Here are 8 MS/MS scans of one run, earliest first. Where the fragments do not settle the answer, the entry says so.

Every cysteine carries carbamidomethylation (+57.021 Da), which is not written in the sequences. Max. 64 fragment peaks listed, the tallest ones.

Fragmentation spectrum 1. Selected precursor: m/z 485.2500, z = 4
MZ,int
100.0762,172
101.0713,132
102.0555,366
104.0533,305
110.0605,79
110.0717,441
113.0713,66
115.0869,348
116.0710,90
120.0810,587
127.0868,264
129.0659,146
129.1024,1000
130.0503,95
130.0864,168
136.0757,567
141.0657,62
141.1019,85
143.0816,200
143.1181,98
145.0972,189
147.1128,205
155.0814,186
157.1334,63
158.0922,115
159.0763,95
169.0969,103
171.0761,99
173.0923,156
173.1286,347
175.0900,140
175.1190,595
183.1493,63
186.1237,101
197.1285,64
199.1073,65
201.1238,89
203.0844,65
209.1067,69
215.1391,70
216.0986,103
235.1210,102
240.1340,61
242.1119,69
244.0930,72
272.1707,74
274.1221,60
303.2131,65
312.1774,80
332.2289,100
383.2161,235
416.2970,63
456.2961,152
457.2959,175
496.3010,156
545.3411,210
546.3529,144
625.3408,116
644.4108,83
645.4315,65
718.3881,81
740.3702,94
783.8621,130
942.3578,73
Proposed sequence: AAMAASPHAVDGNTVELKR 0.90
Annotated peaks: 102.0555 [Imm-E], 104.0533 [Imm-M], 110.0717 [Imm-H], 115.0869 [a2], 143.0816 [b2], 158.0922 [y1-NH3], 175.1190 [y1], 274.1221 [b3], 303.2131 [y2], 416.2970 [y3], 545.3411 [y4], 644.4108 [y5], 718.3881 [y13 2+]

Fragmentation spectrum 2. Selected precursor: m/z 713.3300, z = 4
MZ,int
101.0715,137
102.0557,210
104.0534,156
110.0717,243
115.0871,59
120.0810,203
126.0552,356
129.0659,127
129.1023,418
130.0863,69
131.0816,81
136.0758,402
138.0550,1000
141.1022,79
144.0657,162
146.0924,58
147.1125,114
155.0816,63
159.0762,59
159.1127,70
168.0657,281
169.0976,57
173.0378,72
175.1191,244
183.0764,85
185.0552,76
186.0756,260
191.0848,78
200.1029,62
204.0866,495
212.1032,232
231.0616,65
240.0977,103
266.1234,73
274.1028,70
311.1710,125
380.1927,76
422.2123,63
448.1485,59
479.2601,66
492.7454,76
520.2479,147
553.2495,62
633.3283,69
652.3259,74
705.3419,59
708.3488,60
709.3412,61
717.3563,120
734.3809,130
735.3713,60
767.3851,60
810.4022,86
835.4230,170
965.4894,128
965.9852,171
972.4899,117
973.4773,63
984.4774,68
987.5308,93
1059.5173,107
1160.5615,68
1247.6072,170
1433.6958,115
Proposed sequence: [Acetyl]-SRMSGECAPNVSVSVSTSHTTISGGGSR 0.90
Annotated peaks: 102.0557 [a1], 104.0534 [Imm-M], 110.0717 [Imm-H], 175.1191 [y1], 274.1028 [int SGE], 311.1710 [int PNV], 520.2479 [y6], 633.3283 [y7], 708.3488 [y15-H2O 2+], 717.3563 [y15 2+], 734.3809 [y8], 810.4022 [y17 2+], 835.4230 [y9], 965.4894 [y20 2+], 965.9852 [y20 2+ 13C], 972.4899 [y10], 1059.5173 [y11], 1160.5615 [y12], 1247.6072 [y13], 1433.6958 [y15]

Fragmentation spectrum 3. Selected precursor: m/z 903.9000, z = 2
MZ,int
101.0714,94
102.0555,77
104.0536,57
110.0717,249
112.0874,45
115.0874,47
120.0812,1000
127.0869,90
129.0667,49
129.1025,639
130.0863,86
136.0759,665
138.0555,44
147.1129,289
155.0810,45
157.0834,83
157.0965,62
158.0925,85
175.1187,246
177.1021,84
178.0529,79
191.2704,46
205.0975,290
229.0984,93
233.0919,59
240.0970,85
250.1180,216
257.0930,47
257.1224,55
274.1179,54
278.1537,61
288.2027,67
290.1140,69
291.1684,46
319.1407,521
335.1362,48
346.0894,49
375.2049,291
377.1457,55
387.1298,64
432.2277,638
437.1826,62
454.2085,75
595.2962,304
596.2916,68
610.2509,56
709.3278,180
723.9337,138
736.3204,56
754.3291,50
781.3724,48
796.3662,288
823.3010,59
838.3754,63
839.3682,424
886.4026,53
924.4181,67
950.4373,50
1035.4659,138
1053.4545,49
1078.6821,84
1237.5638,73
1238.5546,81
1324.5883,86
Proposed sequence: FGNYSGQQQSNYGPMK with an M+1 precursor 0.90
Annotated peaks: 101.0714 [Imm-Q], 104.0536 [Imm-M], 120.0812 [Imm-F], 127.0869 [int GP-CO], 129.1025 [y1-H2O], 130.0863 [y1-NH3], 136.0759 [Imm-Y], 147.1129 [y1], 155.0810 [int GP], 177.1021 [a2], 205.0975 [b2], 229.0984 [int PM], 257.1224 [int QQ], 278.1537 [y2], 319.1407 [b3], 335.1362 [int GNY], 375.2049 [y3], 432.2277 [y4], 595.2962 [y5], 709.3278 [y6], 796.3662 [y7], 924.4181 [y8], 1035.4659 [y9-NH3], 1237.5638 [y11], 1324.5883 [y12]

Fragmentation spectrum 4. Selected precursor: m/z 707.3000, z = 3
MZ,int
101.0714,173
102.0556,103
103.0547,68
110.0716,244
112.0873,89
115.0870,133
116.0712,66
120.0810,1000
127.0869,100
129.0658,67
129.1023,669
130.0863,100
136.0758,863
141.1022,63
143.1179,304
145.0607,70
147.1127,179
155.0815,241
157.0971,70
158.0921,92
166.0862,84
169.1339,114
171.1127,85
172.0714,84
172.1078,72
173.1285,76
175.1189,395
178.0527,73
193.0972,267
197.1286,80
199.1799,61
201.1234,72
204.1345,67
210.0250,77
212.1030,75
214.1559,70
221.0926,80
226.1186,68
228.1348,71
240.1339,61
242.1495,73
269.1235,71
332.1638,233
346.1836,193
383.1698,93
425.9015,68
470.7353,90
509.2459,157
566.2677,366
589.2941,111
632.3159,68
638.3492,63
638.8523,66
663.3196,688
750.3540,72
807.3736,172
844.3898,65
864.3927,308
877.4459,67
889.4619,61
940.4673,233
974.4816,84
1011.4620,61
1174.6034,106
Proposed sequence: GYN[Deamidated]GYGGGPGGGNFGGSPGYGGGR 0.70; alternatively GYNGYGGGPGGGN[Deamidated]FGGSPGYGGGR 0.20
Annotated peaks under the best match: 112.0873 [Imm-R-NH3], 120.0810 [Imm-F], 127.0869 [int GP-CO], 136.0758 [Imm-Y], 145.0607 [int GS], 155.0815 [int GP], 158.0921 [y1-NH3], 172.0714 [int GN], 175.1189 [y1], 193.0972 [a2], 212.1030 [int GGP], 221.0926 [b2], 269.1235 [int GGGP], 332.1638 [y7 2+], 346.1836 [y4], 383.1698 [int PGGGN], 509.2459 [y5], 566.2677 [y6], 663.3196 [y7], 750.3540 [y8], 807.3736 [y9], 864.3927 [y10], 1011.4620 [y11]

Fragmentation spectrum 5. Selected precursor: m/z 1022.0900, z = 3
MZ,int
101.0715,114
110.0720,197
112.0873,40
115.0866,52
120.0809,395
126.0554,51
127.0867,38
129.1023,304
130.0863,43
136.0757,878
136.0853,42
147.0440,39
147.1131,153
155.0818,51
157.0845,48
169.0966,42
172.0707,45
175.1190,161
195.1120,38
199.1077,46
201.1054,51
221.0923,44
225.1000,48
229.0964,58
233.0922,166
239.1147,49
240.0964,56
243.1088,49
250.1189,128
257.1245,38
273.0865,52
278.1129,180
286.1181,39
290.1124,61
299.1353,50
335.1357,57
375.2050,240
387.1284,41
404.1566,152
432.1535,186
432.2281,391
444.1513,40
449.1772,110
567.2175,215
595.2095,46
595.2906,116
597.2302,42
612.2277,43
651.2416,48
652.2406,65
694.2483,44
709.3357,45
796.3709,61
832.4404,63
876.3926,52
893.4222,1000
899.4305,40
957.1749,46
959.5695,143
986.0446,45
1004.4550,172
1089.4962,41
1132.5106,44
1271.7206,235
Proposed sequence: YGGGNYGSGNYNDFGNYNQQPSNYGPMK with an M+1 precursor 0.25; alternatively YGGGNYGSGNYNDFGN[Deamidated]YNQQPSNYGPMK 0.15; alternatively YGGGNYGSGNYNDFGNYN[Deamidated]QQPSNYGPMK 0.15; alternatively YGGGNYGSGNYN[Deamidated]DFGNYNQQPSNYGPMK 0.10; alternatively none of these 0.35
Annotated peaks under the best match: 101.0715 [Imm-Q], 120.0809 [Imm-F], 127.0867 [int GP-CO], 129.1023 [y1-H2O], 130.0863 [y1-NH3], 136.0757 [Imm-Y], 147.1131 [y1], 155.0818 [int GP], 172.0707 [int GN], 221.0923 [b2], 243.1088 [int NQ], 250.1189 [a3], 257.1245 [int QQ], 278.1129 [b3], 299.1353 [int PSN], 335.1357 [b4], 375.2050 [y3], 432.1535 [b5-NH3], 432.2281 [y4], 449.1772 [b5], 595.2095 [b6-NH3], 595.2906 [y5], 652.2406 [b7-NH3], 709.3357 [y6], 796.3709 [y7], 876.3926 [y8-NH3], 893.4222 [y8], 1004.4550 [y9-NH3], 1132.5106 [y10-NH3]

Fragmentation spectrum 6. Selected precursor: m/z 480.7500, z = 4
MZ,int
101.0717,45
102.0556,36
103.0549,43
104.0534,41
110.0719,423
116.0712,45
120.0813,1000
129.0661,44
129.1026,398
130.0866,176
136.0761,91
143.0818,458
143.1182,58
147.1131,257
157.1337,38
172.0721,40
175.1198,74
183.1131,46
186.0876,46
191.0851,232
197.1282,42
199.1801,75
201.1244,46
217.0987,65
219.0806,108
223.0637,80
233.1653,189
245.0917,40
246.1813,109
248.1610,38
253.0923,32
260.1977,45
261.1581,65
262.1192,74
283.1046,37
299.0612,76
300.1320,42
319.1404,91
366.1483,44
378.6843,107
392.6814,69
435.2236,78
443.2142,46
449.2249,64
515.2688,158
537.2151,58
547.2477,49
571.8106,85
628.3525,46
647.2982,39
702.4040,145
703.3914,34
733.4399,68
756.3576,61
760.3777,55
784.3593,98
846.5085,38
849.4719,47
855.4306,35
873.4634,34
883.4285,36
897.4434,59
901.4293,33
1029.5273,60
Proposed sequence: SMFNGQLLFDRPMHVK 0.90
Annotated peaks: 101.0717 [Imm-Q], 104.0534 [Imm-M], 110.0719 [Imm-H], 120.0813 [Imm-F], 129.1026 [y1-H2O], 130.0866 [y1-NH3], 147.1131 [y1], 172.0721 [int NG], 186.0876 [int GQ], 191.0851 [a2], 219.0806 [b2], 233.1653 [int LF-CO], 246.1813 [y2], 261.1581 [int LF], 262.1192 [int FN], 300.1320 [int NGQ], 319.1404 [int FNG], 366.1483 [b3], 515.2688 [y8 2+], 537.2151 [b5], 571.8106 [y9 2+], 628.3525 [y10 2+], 1029.5273 [y8]

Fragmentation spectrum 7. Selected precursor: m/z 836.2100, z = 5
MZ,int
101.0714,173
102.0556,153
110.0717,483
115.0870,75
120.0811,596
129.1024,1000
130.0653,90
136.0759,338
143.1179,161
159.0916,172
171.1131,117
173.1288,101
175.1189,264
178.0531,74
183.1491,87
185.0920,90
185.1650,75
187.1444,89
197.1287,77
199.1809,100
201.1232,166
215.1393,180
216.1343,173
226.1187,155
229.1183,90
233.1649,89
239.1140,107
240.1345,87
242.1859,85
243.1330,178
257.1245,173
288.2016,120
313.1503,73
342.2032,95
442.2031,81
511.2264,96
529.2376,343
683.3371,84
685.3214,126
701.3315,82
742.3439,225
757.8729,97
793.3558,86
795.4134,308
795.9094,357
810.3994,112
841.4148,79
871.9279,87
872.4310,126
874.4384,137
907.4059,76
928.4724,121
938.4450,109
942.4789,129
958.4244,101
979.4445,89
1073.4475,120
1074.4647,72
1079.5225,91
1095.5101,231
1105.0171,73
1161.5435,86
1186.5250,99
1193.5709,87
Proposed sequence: KICDFENASKPQ[Deamidated]SIQESTGSIIEVLSKIDSEGGVSANHT 0.50; alternatively KICDFENASKPQSIQ[Deamidated]ESTGSIIEVLSKIDSEGGVSANHT 0.25; alternatively KICDFENASKPQSIQESTGSIIEVLSKIDSEGGVSANHT with an M+1 precursor 0.05; alternatively KICDFEN[Deamidated]ASKPQSIQESTGSIIEVLSKIDSEGGVSANHT 0.05
Annotated peaks under the best match: 101.0714 [Imm-Q], 102.0556 [y1-H2O], 110.0717 [Imm-H], 120.0811 [Imm-F], 239.1140 [y2-H2O], 242.1859 [b2], 257.1245 [y2], 342.2032 [int IEV], 442.2031 [y4], 511.2264 [y5-H2O], 529.2376 [y5], 685.3214 [y7], 701.3315 [y14 2+], 742.3439 [y8], 757.8729 [y15 2+], 793.3558 [b6], 810.3994 [b14 2+], 871.9279 [y17 2+], 872.4310 [y17 2+ 13C], 907.4059 [b7], 928.4724 [y18 2+], 958.4244 [y10], 1073.4475 [y11], 1105.0171 [b20 2+], 1161.5435 [b21 2+], 1186.5250 [y12], 1193.5709 [b10]

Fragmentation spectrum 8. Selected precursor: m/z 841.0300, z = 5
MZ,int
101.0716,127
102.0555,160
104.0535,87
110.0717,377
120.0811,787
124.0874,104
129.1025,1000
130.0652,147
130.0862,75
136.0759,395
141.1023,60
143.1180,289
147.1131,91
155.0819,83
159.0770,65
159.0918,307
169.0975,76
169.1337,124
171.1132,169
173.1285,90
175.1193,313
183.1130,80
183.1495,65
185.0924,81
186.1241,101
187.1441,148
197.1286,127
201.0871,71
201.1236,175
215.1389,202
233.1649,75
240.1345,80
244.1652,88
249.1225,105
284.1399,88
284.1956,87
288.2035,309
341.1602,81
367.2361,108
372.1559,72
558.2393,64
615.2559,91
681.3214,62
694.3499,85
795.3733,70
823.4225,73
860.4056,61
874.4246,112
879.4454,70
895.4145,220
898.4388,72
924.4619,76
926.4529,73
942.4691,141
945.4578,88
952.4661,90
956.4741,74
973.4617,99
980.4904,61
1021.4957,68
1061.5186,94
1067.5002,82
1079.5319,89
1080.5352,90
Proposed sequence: SNTIIEVNGKRVRGRQYPWGVAEVENGEHCDFTILR with an M+1 precursor 0.50; alternatively SNTIIEVN[Deamidated]GKRVRGRQYPWGVAEVENGEHCDFTILR 0.05; alternatively none of these 0.45
Annotated peaks under the best match: 101.0716 [Imm-Q], 102.0555 [Imm-E], 110.0717 [Imm-H], 120.0811 [Imm-F], 136.0759 [Imm-Y], 159.0918 [Imm-W], 175.1193 [y1], 288.2035 [y2], 341.1602 [int PWG], 681.3214 [y11 2+], 795.3733 [y13 2+], 823.4225 [y35 5+], 895.4145 [y15 2+], 924.4619 [y7], 973.4617 [y17 2+], 1061.5186 [y8]

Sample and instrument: Sample species: Homo sapiens. Sample details: material: peripheral blood mononuclear cells; treatment: inflammatory stimulation plus dexamethasone; extract: nuclear proteins; method: Q Exactive LC-MS/MS. Note that fragmentation was by HCD.